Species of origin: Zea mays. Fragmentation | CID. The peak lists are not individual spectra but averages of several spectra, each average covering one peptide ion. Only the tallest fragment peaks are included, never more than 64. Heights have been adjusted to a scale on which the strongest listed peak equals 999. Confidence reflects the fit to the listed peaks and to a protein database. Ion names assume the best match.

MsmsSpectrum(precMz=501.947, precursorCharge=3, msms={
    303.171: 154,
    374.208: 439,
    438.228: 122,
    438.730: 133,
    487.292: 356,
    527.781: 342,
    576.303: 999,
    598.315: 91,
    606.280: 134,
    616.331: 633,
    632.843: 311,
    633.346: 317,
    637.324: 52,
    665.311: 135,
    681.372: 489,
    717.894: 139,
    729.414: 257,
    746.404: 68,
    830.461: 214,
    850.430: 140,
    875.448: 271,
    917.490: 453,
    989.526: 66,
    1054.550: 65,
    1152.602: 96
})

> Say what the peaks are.
303.171	y3
374.208	y4
487.292	y5
527.781	y10++
576.303	y11++
598.315	y6-H2O
616.331	y6
632.843	y12++
633.346	y12++ M+1
665.311	PHSTLE internal
681.372	y13++
729.414	y7
830.461	y8
917.490	y9
1054.550	y10

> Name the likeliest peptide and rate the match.
1) AAPLPHSTLEIAGAR (99%)